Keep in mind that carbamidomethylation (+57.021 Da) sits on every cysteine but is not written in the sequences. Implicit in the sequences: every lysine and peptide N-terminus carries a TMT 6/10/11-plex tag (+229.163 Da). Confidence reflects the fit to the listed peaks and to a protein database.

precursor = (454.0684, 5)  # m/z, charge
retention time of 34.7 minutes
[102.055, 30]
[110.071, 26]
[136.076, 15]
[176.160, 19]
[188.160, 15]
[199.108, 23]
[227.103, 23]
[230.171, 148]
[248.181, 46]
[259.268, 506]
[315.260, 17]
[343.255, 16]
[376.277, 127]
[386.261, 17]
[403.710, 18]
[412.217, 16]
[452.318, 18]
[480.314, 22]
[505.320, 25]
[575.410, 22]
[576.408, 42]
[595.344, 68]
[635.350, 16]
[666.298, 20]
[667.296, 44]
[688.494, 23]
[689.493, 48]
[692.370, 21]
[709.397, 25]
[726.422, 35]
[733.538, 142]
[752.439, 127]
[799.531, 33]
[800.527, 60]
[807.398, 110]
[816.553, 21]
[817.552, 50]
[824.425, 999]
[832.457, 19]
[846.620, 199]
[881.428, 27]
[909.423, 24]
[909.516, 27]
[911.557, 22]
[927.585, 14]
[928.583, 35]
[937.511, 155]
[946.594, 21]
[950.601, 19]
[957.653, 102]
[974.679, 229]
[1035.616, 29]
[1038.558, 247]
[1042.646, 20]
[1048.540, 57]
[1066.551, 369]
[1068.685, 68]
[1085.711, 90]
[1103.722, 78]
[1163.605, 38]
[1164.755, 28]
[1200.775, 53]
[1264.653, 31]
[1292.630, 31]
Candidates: {"HREGDLEPEQLKK": 0.99}
Formula: C91[13C]12H171N24[15N]3O29; Theoretical neutral mass: 2265.3050 Da; Precursor error: +0.3 ppm; Share of listed intensity explained: 67%; Bonds covered: 9 of 12; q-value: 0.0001; Taxon: Bacillus subtilis; Measured neutral mass: 2265.306 Da; Order not shown by the fragments: H1-G4
Fragment assignments: 376.277: y1, 733.538: y2, 846.620: y3, 974.679: y4, 1103.722: y5, 1200.775: y6, 709.397: b4, 824.425: b5, 937.511: b6, 1066.551: b7, 1163.605: b8, 957.653: y4-NH3, 1085.711: y5-H2O, 505.320: b2-H2O, 635.350: b3-NH3, 692.370: b4-NH3, 807.398: b5-NH3, 403.710: b5-H2O++, 1048.540: b7-H2O, 909.516: a6, 1038.558: a7, 199.108: EP-CO internal, 227.103: EP internal, 102.055: E immonium, 110.071: H immonium, 230.171: intact tag

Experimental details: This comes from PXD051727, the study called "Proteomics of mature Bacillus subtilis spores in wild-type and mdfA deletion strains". Source species: Bacillus subtilis PY79. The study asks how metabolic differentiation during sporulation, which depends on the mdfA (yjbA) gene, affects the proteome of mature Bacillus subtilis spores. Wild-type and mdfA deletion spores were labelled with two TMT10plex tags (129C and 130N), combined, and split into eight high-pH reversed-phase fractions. Sample conditions: strain: PY79; material: mature spores; extract: high pH reversed-phase peptide fraction; fraction: 3. Digestion of the proteins employed trypsin. Which instrument? Orbitrap Fusion.